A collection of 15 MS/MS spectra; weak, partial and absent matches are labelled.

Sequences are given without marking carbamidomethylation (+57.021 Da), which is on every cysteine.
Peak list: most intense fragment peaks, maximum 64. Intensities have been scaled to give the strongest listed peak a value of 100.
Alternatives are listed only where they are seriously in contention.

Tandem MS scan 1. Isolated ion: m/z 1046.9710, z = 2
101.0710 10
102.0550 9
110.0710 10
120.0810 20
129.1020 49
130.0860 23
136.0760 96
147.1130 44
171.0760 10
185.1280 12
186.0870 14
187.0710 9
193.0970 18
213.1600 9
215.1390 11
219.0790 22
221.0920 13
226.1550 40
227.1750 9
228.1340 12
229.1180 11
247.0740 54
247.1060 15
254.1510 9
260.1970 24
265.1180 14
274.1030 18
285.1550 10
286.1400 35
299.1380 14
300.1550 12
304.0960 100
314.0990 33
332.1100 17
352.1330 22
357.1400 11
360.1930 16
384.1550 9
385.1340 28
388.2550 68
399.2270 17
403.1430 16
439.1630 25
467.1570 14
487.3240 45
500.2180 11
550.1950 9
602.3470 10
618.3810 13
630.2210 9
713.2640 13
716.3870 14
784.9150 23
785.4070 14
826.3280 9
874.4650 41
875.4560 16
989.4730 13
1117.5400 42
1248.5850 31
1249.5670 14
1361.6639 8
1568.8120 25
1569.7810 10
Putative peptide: DMGYYTLMAGDGTNDVGALK isolated at M+1
How sure: confident, 99%
Modified residues: none | Formula: C89H138N22O32S2 | Taxon: Neurospora crassa
Peaks accounted for: [(129.1020, "y1-H2O"), (130.0860, "y1-NH3"), (136.0760, "immonium Y"), (147.1130, "y1"), (185.1280, "int(AL)"), (193.0970, "int(GY-CO)"), (215.1390, "int(TL)"), (219.0790, "a2"), (221.0920, "int(GY)"), (228.1340, "int(VGA)"), (247.0740, "b2"), (247.1060, "int(YT-H2O)"), (260.1970, "y2"), (265.1180, "int(YT)"), (274.1030, "int(DGT)"), (304.0960, "b3"), (352.1330, "int(MGY)"), (384.1550, "int(GYY)"), (388.2550, "y4"), (439.1630, "a4"), (467.1570, "b4"), (487.3240, "y5"), (602.3470, "y6"), (630.2210, "b5"), (713.2640, "b6-H2O"), (716.3870, "y7"), (826.3280, "b7-H2O"), (874.4650, "y9"), (989.4730, "y10"), (1117.5400, "y12"), (1248.5850, "y13"), (1361.6639, "y14")]

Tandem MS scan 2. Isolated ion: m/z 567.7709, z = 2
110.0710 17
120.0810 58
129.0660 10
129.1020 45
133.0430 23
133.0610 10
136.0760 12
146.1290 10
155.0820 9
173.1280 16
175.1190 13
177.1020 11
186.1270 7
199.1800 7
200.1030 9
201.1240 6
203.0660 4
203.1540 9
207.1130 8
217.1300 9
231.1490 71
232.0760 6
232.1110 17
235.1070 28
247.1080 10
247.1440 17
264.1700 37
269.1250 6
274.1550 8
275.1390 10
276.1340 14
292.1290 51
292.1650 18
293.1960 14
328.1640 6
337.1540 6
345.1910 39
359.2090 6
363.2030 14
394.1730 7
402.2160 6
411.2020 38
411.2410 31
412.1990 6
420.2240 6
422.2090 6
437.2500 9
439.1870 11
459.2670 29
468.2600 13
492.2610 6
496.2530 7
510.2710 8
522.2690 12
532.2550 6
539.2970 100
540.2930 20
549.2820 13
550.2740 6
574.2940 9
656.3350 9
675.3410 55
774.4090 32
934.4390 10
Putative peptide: AGACVTDNGLR isolated at M+1
How sure: fairly confident, 90%
Modified residues: only the fixed ones | Formula: C44H76N16O17S | Taxon: Neurospora crassa
Peaks accounted for: [(129.0660, "b2"), (133.0430, "immonium C(cam)"), (175.1190, "y1"), (200.1030, "b3"), (459.2670, "y4"), (574.2940, "y5"), (675.3410, "y6"), (774.4090, "y7"), (934.4390, "y8")]

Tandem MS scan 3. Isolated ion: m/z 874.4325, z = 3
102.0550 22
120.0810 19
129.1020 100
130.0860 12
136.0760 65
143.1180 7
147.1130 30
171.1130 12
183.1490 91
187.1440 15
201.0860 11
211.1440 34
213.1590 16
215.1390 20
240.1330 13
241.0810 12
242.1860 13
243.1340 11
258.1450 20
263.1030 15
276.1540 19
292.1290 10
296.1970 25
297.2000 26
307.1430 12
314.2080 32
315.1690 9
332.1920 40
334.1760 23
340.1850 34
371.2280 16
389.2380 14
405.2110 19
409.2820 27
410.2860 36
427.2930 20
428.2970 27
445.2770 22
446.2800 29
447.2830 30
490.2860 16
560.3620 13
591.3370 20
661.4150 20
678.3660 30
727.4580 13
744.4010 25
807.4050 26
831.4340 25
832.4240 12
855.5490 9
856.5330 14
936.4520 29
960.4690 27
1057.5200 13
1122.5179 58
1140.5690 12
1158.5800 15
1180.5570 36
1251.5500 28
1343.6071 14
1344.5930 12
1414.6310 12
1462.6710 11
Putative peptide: LKELGTNATETPIEGEEESTTLEK isolated at M+2
How sure: confident, 98%
Modified residues: none | Formula: C110H183N27O46 | Taxon: Neurospora crassa
Peaks accounted for: [(102.0550, "immonium E"), (129.1020, "y1-H2O"), (130.0860, "y1-NH3"), (147.1130, "y1"), (242.1860, "b2"), (258.1450, "y2-H2O"), (276.1540, "y2"), (340.1850, "int(PIE)"), (371.2280, "b3"), (389.2380, "y3"), (490.2860, "y4"), (591.3370, "y5"), (678.3660, "y6"), (807.4050, "y7"), (936.4520, "y8"), (1122.5179, "y10"), (1140.5690, "b11-H2O"), (1158.5800, "b11"), (1180.5570, "y22-H2O++"), (1251.5500, "y11")]

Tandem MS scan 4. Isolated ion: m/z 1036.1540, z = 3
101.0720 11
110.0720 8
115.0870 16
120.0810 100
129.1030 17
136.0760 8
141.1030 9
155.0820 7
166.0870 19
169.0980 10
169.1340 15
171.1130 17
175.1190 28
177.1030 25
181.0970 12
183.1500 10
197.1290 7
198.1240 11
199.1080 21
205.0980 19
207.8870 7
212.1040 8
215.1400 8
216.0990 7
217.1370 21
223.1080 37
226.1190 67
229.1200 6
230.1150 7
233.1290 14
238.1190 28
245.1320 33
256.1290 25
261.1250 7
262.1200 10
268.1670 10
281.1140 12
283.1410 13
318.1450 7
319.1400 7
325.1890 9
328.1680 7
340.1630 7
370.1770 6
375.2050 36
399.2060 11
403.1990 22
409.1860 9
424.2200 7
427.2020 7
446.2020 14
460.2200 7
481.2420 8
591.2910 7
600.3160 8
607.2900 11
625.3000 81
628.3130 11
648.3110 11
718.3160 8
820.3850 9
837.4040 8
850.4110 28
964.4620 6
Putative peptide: AQAQEVHVHRS[+79.9663]PDRHVGDGNIYDATPR isolated at M+1
How sure: doubtful, 20%
Not ruled out: AQAQEVHVHRSPDRHVGDGNIY[+79.9663]DATPR isolated at M+1 (doubtful, 10%); anything else (leaning, 70%)
The doubt is over which residue is modified.
Peaks accounted for under the best match: [(101.0720, "immonium Q"), (110.0720, "immonium H"), (136.0760, "immonium Y"), (175.1190, "y1"), (399.2060, "b4"), (964.4620, "b16++")]

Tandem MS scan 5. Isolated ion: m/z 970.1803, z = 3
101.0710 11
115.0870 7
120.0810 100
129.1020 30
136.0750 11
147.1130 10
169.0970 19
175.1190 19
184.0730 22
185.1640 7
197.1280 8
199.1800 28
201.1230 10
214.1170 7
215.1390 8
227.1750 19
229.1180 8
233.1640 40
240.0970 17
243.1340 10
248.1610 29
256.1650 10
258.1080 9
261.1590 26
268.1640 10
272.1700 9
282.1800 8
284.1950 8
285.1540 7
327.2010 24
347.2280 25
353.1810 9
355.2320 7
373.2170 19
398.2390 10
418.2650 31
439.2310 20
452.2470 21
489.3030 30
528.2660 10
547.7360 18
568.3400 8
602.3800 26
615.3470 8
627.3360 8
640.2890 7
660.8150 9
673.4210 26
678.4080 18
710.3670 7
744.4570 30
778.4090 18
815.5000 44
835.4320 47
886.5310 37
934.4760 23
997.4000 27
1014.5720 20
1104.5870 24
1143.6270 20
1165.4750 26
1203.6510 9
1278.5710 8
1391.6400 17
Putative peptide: LIPSPAVAEDDDPALFLEQAAAALAAVTK isolated at M+1
How sure: fairly confident, 90%
Modified residues: none | Formula: C131H211N31O43 | Taxon: Neurospora crassa
Peaks accounted for: [(101.0710, "immonium Q"), (120.0810, "immonium F"), (129.1020, "y1-H2O"), (147.1130, "y1"), (169.0970, "int(PA)"), (199.1800, "a2"), (201.1230, "y4-NH3++"), (214.1170, "int(AAA)"), (215.1390, "int(LE-CO)"), (227.1750, "b2"), (233.1640, "int(LF-CO)"), (240.0970, "int(EQ-H2O)"), (243.1340, "int(LE)"), (248.1610, "y2"), (256.1650, "int(AAL)"), (258.1080, "int(EQ)"), (261.1590, "int(LF)"), (268.1640, "int(PAV)"), (282.1800, "int(PAL)"), (285.1540, "int(AAAA)"), (327.2010, "int(AAAL)"), (347.2280, "y3"), (353.1810, "int(PSPA)"), (355.2320, "int(LAAV)"), (418.2650, "y4"), (452.2470, "int(PSPAV)"), (489.3030, "y5"), (602.3800, "y6"), (673.4210, "y7"), (678.4080, "b7"), (744.4570, "y8"), (815.5000, "y9"), (886.5310, "y10"), (1143.6270, "y12")]

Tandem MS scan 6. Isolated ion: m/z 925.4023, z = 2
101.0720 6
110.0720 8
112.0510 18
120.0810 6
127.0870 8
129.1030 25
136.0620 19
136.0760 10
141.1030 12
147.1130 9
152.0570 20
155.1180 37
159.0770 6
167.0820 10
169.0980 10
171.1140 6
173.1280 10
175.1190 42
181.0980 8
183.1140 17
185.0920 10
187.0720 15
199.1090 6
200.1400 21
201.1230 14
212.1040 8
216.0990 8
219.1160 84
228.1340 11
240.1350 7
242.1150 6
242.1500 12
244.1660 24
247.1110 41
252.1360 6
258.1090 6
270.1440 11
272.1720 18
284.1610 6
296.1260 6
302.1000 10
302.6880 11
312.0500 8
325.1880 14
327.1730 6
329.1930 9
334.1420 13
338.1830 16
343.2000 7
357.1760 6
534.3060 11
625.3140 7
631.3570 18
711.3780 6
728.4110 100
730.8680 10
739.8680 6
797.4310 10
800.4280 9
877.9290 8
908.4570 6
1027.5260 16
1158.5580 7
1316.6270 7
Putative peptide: M[+15.9949]VSTGTMTES[+79.9663]PPPVYR isolated at M+1
How sure: fairly confident, 95%
Modified residues: oxidation on M1 and phosphorylation on S10 | Formula: C75H122N19O29PS2 | Taxon: Neurospora crassa
Peaks accounted for: [(136.0760, "immonium Y"), (159.0770, "int(TG)"), (175.1190, "y1"), (183.1140, "b2-CH4SO"), (219.1160, "a2"), (247.1110, "b2"), (270.1440, "b3-CH4SO"), (334.1420, "b3"), (338.1830, "y2"), (534.3060, "y4"), (631.3570, "y5"), (711.3780, "y6-NH3"), (728.4110, "y6"), (797.4310, "y7-H3PO4"), (1027.5260, "y9-H3PO4"), (1158.5580, "y10-H3PO4"), (1316.6270, "y12-H3PO4")]

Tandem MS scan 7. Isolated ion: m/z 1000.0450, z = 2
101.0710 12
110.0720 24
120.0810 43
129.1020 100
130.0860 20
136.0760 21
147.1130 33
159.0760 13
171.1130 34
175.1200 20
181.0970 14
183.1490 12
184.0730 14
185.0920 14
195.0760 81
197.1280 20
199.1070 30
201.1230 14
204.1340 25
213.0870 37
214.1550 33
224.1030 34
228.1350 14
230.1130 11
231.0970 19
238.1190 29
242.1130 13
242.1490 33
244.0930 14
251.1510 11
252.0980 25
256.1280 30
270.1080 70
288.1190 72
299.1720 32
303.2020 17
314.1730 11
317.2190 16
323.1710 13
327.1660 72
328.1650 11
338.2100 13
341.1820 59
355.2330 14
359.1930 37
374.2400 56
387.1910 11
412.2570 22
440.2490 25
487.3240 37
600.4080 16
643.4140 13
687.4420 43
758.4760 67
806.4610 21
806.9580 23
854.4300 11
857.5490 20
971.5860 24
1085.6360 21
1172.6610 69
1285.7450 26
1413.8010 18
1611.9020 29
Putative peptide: ETGVPTGALSNNVASLLGGIK isolated at M+1
How sure: confident, 99%
Modified residues: none | Formula: C86H148N24O30 | Taxon: Neurospora crassa
Peaks accounted for: [(129.1020, "y1-H2O"), (130.0860, "y1-NH3"), (147.1130, "y1"), (213.0870, "b2-H2O"), (228.1350, "int(LGG)"), (230.1130, "int(TGA)"), (231.0970, "b2"), (238.1190, "int(PTG-H2O)"), (242.1490, "int(GAL)"), (256.1280, "int(PTG)"), (270.1080, "b3-H2O"), (288.1190, "b3"), (317.2190, "y3"), (327.1660, "int(PTGA)"), (359.1930, "a4"), (374.2400, "y4"), (387.1910, "b4"), (440.2490, "int(PTGAL)"), (487.3240, "y5"), (600.4080, "y6"), (687.4420, "y7"), (758.4760, "y8"), (806.4610, "y17++"), (806.9580, "y17++ isotope"), (857.5490, "y9"), (971.5860, "y10"), (1085.6360, "y11"), (1172.6610, "y12"), (1285.7450, "y13"), (1413.8010, "y15"), (1611.9020, "y17")]

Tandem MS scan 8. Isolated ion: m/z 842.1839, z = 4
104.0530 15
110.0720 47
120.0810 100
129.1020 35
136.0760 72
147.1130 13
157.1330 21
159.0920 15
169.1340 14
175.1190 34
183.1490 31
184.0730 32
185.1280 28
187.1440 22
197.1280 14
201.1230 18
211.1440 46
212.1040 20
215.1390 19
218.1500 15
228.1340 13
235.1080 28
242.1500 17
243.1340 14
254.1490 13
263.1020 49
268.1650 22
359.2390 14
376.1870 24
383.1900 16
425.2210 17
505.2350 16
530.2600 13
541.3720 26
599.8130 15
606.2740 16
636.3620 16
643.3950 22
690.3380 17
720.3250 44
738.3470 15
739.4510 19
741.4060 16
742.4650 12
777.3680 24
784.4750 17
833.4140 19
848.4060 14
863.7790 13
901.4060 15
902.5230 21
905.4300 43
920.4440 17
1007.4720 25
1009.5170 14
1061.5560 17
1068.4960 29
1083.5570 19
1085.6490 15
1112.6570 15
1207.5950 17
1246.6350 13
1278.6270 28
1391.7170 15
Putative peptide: FDLATINPPMVFGPVVHHLASLSSINTSNER isolated at M+2
How sure: leaning, 80%
Not ruled out: FDLATIN[+0.9840]PPMVFGPVVHHLASLSSINTSNER isolated at M+1 (doubtful, 20%)
Deamidation and a 13C precursor both add about 1 Da.
Taxon: Neurospora crassa
Peaks accounted for under the best match: [(104.0530, "immonium M"), (110.0720, "immonium H"), (120.0810, "immonium F"), (175.1190, "y1"), (235.1080, "a2"), (254.1490, "int(GPV)"), (263.1020, "b2"), (376.1870, "b3"), (425.2210, "int(PPMV)"), (505.2350, "y4"), (530.2600, "b5-H2O"), (720.3250, "y6"), (833.4140, "y7"), (863.7790, "y24+++"), (920.4440, "y8"), (1007.4720, "y9"), (1009.5170, "y19++"), (1207.5950, "y11"), (1246.6350, "y23++"), (1278.6270, "y12"), (1391.7170, "y13")]

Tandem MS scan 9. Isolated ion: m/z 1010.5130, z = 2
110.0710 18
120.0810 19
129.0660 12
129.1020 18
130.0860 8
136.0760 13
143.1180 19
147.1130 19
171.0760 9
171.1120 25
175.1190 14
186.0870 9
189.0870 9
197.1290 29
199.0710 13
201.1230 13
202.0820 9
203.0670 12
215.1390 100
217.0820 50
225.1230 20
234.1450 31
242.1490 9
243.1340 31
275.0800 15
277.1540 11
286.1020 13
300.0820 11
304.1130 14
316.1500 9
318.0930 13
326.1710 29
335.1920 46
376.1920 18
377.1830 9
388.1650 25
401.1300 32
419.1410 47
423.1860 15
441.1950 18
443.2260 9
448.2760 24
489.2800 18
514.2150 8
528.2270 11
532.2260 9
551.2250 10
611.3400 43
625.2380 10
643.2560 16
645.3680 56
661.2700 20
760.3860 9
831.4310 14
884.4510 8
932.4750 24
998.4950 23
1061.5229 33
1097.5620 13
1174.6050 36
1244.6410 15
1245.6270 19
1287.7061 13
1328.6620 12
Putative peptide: AVAN[+0.9840]STSTLIETADGVLSNR
How sure: leaning, 70%
Not ruled out: AVANSTSTLIETADGVLSNR isolated at M+1 (doubtful, 20%)
Deamidation and a 13C precursor both add about 1 Da.
Taxon: Neurospora crassa
Peaks accounted for under the best match: [(143.1180, "a2"), (171.1120, "b2"), (175.1190, "y1"), (242.1490, "b3"), (286.1020, "int(N[+0.9840]ST-H2O)"), (304.1130, "int(N[+0.9840]ST)"), (376.1920, "y3"), (489.2800, "y4"), (528.2270, "b6-NH3"), (645.3680, "y6"), (760.3860, "y7"), (831.4310, "y8"), (932.4750, "y9"), (1061.5229, "y10"), (1174.6050, "y11"), (1287.7061, "y12")]

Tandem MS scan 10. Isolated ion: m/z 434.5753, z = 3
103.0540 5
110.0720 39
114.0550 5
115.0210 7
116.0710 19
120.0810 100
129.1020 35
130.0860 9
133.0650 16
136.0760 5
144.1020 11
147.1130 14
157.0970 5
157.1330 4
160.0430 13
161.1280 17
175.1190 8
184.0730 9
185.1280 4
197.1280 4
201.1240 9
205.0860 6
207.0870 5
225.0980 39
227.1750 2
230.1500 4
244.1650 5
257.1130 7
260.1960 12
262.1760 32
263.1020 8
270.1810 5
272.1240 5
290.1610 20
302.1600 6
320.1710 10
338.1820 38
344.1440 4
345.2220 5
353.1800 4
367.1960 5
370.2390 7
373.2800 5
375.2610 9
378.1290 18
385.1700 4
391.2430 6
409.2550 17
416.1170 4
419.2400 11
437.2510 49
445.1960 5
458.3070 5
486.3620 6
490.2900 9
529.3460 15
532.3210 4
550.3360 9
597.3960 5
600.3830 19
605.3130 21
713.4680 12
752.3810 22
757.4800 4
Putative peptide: no confident match

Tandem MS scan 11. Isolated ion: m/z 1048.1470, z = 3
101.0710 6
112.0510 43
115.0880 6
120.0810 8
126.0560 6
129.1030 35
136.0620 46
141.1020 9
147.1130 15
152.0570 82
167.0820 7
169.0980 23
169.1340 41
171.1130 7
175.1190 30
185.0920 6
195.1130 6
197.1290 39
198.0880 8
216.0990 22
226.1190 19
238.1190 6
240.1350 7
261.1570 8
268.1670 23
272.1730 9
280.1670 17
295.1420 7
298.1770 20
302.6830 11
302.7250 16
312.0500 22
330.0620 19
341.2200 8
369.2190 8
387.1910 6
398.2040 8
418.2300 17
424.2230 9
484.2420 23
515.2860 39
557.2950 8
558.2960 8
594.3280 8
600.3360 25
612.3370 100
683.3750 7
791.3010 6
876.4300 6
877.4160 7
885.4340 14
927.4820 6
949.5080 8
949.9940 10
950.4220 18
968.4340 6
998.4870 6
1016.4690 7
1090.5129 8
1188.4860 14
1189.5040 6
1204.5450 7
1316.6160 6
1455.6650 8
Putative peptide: DKES[+79.9663]PQPSPAAPVAPVTADTSMSDAPPPSSK
How sure: tentative, 55%
Not ruled out: DKESPQPS[+79.9663]PAAPVAPVTADTSMSDAPPPSSK (doubtful, 35%)
The doubt is over which residue is modified.
Taxon: Neurospora crassa
Peaks accounted for under the best match: [(101.0710, "immonium Q"), (129.1030, "y1-H2O"), (147.1130, "y1"), (226.1190, "b2-H2O"), (240.1350, "int(PAA)"), (268.1670, "int(APV)"), (280.1670, "int(PVT-H2O)"), (298.1770, "int(PVT)"), (387.1910, "int(VTAD)"), (418.2300, "y4"), (424.2230, "int(PSPAA)"), (484.2420, "int(PVTAD)"), (515.2860, "y5"), (594.3280, "y6-H2O"), (612.3370, "y6"), (683.3750, "y7"), (885.4340, "y9"), (1016.4690, "y10"), (1090.5129, "b11-H3PO4"), (1188.4860, "b11"), (1204.5450, "y12"), (1455.6650, "b14")]

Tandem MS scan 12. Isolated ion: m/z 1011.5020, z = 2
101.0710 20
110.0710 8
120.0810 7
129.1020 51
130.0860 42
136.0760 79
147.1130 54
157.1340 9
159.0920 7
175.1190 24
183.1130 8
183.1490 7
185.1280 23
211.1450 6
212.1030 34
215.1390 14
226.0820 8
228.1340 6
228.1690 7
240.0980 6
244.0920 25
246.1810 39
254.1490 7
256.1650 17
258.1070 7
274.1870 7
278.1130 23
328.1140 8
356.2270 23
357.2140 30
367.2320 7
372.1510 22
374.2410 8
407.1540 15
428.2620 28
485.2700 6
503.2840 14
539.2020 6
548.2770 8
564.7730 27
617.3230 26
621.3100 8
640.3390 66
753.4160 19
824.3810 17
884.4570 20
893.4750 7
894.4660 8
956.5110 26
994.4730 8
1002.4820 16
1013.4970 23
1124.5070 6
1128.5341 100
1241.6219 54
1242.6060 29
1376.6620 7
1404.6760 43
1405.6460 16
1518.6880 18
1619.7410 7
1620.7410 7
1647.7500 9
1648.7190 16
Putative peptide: LASRPDIMEDLYNEQVK isolated at M+1
How sure: confident, 99%
Modified residues: none | Formula: C87H141N23O30S | Taxon: Neurospora crassa
Peaks accounted for: [(101.0710, "immonium Q"), (129.1020, "y1-H2O"), (130.0860, "y1-NH3"), (136.0760, "immonium Y"), (147.1130, "y1"), (157.1340, "a2"), (185.1280, "b2"), (226.0820, "int(NE-H2O)"), (228.1340, "int(QV)"), (228.1690, "y2-H2O"), (240.0980, "int(EQ-H2O)"), (244.0920, "int(NE)"), (246.1810, "y2"), (254.1490, "b3-H2O"), (258.1070, "int(EQ)"), (278.1130, "int(YN)"), (356.2270, "y3-H2O"), (357.2140, "y3-NH3"), (372.1510, "int(NEQ)"), (374.2410, "y3"), (407.1540, "int(YNE)"), (428.2620, "b4"), (485.2700, "y4-H2O"), (503.2840, "y4"), (564.7730, "b10++"), (617.3230, "y5"), (621.3100, "b11++"), (640.3390, "b6"), (753.4160, "b7"), (824.3810, "b14++"), (884.4570, "b8"), (893.4750, "y7"), (1002.4820, "precursor-NH3++"), (1013.4970, "b9"), (1128.5341, "b10"), (1241.6219, "b11"), (1404.6760, "b12"), (1647.7500, "b14")]

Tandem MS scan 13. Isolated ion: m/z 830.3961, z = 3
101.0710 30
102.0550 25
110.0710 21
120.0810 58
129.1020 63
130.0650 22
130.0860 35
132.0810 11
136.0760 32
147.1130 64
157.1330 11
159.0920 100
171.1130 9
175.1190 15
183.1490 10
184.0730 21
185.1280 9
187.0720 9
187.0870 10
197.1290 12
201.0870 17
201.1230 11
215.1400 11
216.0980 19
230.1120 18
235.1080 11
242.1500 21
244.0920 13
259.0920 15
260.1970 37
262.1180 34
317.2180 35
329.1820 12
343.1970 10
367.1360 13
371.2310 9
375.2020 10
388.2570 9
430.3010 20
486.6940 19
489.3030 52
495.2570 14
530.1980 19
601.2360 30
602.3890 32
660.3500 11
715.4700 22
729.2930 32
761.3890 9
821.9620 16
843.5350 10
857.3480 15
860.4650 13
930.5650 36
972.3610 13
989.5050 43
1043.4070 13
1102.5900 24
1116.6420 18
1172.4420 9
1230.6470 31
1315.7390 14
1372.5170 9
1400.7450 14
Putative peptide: DGHGYAQQDAEEAWSQILTQLK isolated at M+1
How sure: confident, 99%
Modified residues: none | Formula: C108H162N30O38 | Taxon: Neurospora crassa
Peaks accounted for: [(101.0710, "immonium Q"), (102.0550, "immonium E"), (110.0710, "immonium H"), (129.1020, "y1-H2O"), (130.0860, "y1-NH3"), (136.0760, "immonium Y"), (147.1130, "y1"), (159.0920, "immonium W"), (184.0730, "b4++"), (187.0720, "int(DA)"), (197.1290, "int(LT-H2O)"), (201.0870, "int(AE)"), (215.1400, "int(LT)"), (216.0980, "int(SQ)"), (230.1120, "int(TQ)"), (235.1080, "int(YA)"), (242.1500, "int(QI)"), (244.0920, "int(QD)"), (259.0920, "int(EE)"), (260.1970, "y2"), (329.1820, "int(SQI)"), (343.1970, "int(LTQ)"), (367.1360, "b4"), (371.2310, "y3-NH3"), (388.2570, "y3"), (486.6940, "b9++"), (489.3030, "y4"), (530.1980, "b5"), (601.2360, "b6"), (602.3890, "y5"), (715.4700, "y6"), (729.2930, "b7"), (843.5350, "y7"), (857.3480, "b8"), (930.5650, "y8"), (1043.4070, "b10"), (1116.6420, "y9"), (1172.4420, "b11"), (1372.5170, "b13")]

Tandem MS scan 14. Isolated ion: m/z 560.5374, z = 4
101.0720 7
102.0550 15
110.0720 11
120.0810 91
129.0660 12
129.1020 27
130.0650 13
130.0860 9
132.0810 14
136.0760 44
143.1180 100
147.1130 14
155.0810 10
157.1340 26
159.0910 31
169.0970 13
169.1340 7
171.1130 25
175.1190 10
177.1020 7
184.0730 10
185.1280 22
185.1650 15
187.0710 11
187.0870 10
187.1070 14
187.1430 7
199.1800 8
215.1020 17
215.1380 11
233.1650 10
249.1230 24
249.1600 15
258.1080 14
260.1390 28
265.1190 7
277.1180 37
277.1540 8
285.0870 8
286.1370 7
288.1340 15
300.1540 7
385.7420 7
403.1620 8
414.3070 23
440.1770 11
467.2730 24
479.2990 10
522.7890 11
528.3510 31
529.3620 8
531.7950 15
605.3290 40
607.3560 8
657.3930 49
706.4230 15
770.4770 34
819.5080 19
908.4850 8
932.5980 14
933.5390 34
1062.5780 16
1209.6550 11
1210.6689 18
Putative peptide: GITWDENTLFEYLENPK[+42.0470]K
How sure: fairly confident, 85%
Not ruled out: anything else (doubtful, 15%)
Modified residues: trimethylation on K17 | Formula: C104H155N23O32 | Taxon: Neurospora crassa
Peaks accounted for: [(102.0550, "immonium E"), (120.0810, "immonium F"), (129.1020, "y1-H2O"), (130.0860, "y1-NH3"), (136.0760, "immonium Y"), (143.1180, "a2"), (147.1130, "y1"), (159.0910, "immonium W"), (171.1130, "b2"), (187.1430, "int(IT-CO)"), (215.1380, "int(IT)"), (249.1230, "int(FE-CO)"), (249.1600, "int(YL-CO)"), (260.1390, "int(TW-CO)"), (277.1180, "int(FE)"), (277.1540, "int(YL)"), (288.1340, "int(TW)"), (385.7420, "y6++"), (403.1620, "int(TWD)"), (414.3070, "y3"), (467.2730, "y7++"), (522.7890, "y8-H2O++"), (528.3510, "y4"), (531.7950, "y8++"), (605.3290, "y9++"), (657.3930, "y5"), (770.4770, "y6"), (933.5390, "y7"), (1062.5780, "y8"), (1209.6550, "y9")]

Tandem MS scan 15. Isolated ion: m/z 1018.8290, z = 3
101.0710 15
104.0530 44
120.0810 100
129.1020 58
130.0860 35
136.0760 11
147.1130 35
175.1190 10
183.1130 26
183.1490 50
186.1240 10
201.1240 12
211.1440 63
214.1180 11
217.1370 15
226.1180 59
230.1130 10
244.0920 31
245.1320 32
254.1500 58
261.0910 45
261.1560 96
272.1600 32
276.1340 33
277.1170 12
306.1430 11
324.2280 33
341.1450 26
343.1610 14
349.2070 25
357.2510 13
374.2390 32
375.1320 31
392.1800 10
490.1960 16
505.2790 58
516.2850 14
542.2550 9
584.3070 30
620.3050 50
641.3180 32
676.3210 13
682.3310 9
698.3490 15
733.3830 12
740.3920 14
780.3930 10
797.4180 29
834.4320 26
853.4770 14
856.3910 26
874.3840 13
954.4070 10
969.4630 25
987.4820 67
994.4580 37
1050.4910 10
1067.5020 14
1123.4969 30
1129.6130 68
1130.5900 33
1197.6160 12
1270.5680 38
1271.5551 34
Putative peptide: LSALMEDQVPIIMENVFECTLDMINK isolated at M+1
How sure: fairly confident, 90%
Not ruled out: LSALMEDQVPIIMEN[+0.9840]VFECTLDMINK (doubtful, 5%)
Deamidation and a 13C precursor both add about 1 Da.
Modified residues: only the fixed ones | Formula: C132H217N31O43S4 | Taxon: Neurospora crassa
Peaks accounted for under the best match: [(101.0710, "immonium Q"), (104.0530, "immonium M"), (120.0810, "immonium F"), (129.1020, "y1-H2O"), (130.0860, "y1-NH3"), (147.1130, "y1"), (183.1130, "b2-H2O"), (183.1490, "int(PI-CO)"), (186.1240, "int(NV-CO)"), (201.1240, "b2"), (211.1440, "int(PI)"), (214.1180, "int(NV)"), (217.1370, "int(LM-CO)"), (244.0920, "int(DQ)"), (245.1320, "int(LM)"), (254.1500, "b3-H2O"), (261.0910, "int(ME)"), (261.1560, "y2"), (272.1600, "b3"), (277.1170, "int(FE)"), (324.2280, "int(PII)"), (343.1610, "int(DQV)"), (374.2390, "y3"), (375.1320, "int(MEN)"), (490.1960, "int(CTLD)"), (505.2790, "y4"), (516.2850, "b5"), (584.3070, "int(PIIME)"), (620.3050, "y5"), (676.3210, "y11-H2O++"), (698.3490, "int(PIIMEN)"), (733.3830, "y6"), (834.4320, "y7"), (969.4630, "b9-H2O"), (987.4820, "b9"), (994.4580, "y8"), (1067.5020, "b10-NH3"), (1123.4969, "y9"), (1197.6160, "b11"), (1270.5680, "y10")]

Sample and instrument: The material is from Neurospora crassa. The study asks how Neurospora crassa changes protein phosphorylation in the first minutes after sensing plant cell wall-related sugars. Sucrose-grown wild-type mycelium was starved briefly, then shifted for 2 min to D-galacturonic acid plus L-rhamnose, D-glucose, D-xylose, cellobiose or glucomannodextrins, or kept for 1 h without carbon, with 4 biological replicates. Global proteome and IMAC-enriched phosphoproteome were measured label-free. Enzyme used for proteolysis: trypsin. What were the spectra measured on? Q Exactive.